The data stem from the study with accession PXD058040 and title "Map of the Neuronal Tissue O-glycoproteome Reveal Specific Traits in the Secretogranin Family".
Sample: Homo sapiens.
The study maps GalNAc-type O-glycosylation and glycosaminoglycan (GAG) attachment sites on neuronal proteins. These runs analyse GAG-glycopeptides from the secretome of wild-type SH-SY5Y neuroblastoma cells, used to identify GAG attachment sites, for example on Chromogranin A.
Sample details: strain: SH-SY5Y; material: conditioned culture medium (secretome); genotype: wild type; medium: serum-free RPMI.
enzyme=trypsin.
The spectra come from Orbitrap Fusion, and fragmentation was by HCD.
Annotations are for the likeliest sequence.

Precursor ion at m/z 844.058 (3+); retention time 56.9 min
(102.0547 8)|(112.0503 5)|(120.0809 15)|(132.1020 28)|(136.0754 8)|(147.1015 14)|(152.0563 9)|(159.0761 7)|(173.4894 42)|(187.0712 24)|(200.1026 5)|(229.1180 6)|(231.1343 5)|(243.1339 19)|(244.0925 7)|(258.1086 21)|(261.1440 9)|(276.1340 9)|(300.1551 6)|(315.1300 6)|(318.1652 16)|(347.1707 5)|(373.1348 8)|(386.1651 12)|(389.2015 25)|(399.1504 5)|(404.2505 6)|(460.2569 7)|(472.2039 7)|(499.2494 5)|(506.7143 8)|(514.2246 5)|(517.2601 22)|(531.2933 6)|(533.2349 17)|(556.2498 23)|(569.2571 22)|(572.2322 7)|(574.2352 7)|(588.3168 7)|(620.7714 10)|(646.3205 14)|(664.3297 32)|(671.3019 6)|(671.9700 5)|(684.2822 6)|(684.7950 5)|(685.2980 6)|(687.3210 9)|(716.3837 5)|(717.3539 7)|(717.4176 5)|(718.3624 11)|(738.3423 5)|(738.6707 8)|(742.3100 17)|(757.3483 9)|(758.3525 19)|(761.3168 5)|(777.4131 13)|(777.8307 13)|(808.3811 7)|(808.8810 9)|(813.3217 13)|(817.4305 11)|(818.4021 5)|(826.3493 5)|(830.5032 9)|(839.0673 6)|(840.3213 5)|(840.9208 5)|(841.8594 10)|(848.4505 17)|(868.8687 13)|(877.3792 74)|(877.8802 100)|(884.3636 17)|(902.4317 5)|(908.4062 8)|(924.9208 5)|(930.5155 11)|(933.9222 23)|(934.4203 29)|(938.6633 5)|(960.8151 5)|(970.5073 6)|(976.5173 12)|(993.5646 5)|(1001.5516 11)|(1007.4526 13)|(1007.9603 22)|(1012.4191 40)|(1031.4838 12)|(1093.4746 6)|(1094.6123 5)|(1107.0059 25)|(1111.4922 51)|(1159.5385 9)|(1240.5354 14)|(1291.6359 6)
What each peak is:
y1	132.1020
y2	261.1440
y3	318.1652
y4	389.2015
y5	517.2601
y6	664.3297
y7	777.4131
y8	848.4505
y9	976.5173
b4	399.1504
b6	569.2571
b7	684.2822
b8	813.3217
b9	884.3636
b10	1012.4191
b11	1111.4922
b12	1240.5354
y2-H2O	243.1339
y3-H2O	300.1551
y5-H2O	499.2494
y6-H2O	646.3205
b11-H2O	1093.4746
internal DAG	244.0925
internal AGE	258.1086
internal QDA	315.1300
internal FQA	347.1707
internal EQD	373.1348
internal DAQA	386.1651
internal QALF	460.2569
internal VEQD	472.2039
imm. E	102.0547
imm. F	120.0809
Possible sequences:
- DPDAGIDEAQVEQDAQALFQAGEL [very strong]
Mods: none; Formula: C107H164N28O43; Theoretical neutral mass: 2529.1507 Da; Explained intensity: 37%; Bonds covered: 17 of 23; Species: Homo sapiens; Specificity: one end was not made by the enzyme; Residues the ladder does not order: D1-A4, G5-I6, Q13-A15